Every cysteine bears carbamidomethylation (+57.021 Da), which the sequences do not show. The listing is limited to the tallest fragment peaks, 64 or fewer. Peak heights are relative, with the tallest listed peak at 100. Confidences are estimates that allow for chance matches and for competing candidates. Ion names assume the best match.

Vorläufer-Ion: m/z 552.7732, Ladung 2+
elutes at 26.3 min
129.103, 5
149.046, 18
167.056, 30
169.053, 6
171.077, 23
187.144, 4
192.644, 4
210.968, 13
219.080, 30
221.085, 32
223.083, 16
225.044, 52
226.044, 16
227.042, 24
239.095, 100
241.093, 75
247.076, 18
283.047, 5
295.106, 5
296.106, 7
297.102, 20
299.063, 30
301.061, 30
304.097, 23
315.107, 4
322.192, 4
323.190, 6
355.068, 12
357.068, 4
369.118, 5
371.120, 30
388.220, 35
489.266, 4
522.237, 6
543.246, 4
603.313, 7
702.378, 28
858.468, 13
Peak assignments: y4 = 388.22 | y5 = 489.27 | y6 = 603.31 | y7 = 702.38 | y9 = 858.47 | b2 = 247.08 | b3 = 304.10 | y1-H2O = 129.10 | a2 = 219.08
Matches: {"DMGVVNTPSGK": 0.99}
Modifications: none | Formula: C45H77N13O17S | Precursor error: +3.4 ppm | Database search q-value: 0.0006 | From protein: Holo-[acyl-carrier-protein] synthase (acpS, Q57E83) | Protein positions: 75-85 | Organism: Brucella abortus | Neutral mass: 1103.532 Da | Order taken from the database: D1-M2, P8-K11

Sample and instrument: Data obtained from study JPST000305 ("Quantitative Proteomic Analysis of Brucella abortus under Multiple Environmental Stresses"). The sample was sourced from Brucella abortus. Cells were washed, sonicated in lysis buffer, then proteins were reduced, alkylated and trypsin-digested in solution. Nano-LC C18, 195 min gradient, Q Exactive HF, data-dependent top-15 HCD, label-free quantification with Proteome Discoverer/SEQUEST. Sample conditions: strain: 104-M; material: cells. Digested with trypsin.